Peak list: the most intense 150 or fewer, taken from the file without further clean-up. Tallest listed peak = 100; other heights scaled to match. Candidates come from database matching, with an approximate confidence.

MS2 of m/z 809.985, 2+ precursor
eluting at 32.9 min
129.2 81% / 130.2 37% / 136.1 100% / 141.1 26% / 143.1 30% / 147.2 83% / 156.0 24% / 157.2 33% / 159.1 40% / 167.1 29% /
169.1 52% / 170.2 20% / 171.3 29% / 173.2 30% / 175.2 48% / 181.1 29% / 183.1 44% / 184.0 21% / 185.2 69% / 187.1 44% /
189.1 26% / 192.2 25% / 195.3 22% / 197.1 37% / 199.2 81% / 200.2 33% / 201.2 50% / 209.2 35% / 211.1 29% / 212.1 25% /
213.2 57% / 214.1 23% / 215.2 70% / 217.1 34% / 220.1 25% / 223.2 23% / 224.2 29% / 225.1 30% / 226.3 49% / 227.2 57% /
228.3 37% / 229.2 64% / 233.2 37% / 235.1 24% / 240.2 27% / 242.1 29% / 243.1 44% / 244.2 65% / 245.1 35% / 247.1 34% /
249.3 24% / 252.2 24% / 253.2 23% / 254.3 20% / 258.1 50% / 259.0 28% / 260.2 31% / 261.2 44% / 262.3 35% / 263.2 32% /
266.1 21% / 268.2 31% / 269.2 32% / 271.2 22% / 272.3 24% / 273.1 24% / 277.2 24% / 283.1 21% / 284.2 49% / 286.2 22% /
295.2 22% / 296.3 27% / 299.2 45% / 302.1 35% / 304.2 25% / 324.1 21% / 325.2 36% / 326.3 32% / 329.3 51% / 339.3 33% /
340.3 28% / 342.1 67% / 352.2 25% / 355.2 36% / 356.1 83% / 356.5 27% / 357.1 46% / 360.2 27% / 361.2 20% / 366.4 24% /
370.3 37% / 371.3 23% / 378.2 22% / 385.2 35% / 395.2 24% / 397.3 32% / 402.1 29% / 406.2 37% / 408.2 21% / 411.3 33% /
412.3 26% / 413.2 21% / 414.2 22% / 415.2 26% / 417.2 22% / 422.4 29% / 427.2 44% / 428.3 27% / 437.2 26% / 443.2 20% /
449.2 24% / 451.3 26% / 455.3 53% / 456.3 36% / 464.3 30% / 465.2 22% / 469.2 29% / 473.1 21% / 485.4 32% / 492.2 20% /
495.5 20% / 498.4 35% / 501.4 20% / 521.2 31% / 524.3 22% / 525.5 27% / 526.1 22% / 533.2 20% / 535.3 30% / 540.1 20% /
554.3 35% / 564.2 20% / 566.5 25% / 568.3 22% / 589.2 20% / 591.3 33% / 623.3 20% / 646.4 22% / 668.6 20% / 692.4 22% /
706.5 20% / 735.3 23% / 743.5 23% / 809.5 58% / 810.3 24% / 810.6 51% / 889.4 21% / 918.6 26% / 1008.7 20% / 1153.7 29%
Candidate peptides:
1. KLDVIVNAAGIAVAHK	90%
Chemical formula: C73H127N21O20; Explained intensity: 7%; Backbone bonds with an ion: 5 of 15; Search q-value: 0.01; Protein: 3-hydroxyacyl-CoA dehydrogenase type-2 (725274, A0A7M7G1R7); Observed mass: 1617.955 Da; Stretches of unproven order: K1-L2, D3-I11, A12-V13
Peaks accounted for: 147.2 = y1; 224.2 = b2-H2O; 242.1 = b2; 266.1 = y2-H2O; 284.2 = y2; 329.3 = a3; 355.2 = y3; 525.5 = y5

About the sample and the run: The sample under study is from Apis mellifera. The study maps the cell surface proteome (surfaceome) of honey bee hemocytes to catalogue proteins that mediate immune cell interactions. Hemocytes were shaved with trypsin to release surface peptides, which were analysed by shotgun proteomics alongside transcriptomics. Conditions of this sample: material: hemocytes; extract: cell-surface tryptic shaving peptides. The digest was prepared with trypsin. Fragment spectra were generated by HCD and measured on Orbitrap Exploris 240. Fragment m/z values are accurate only to about 0.5.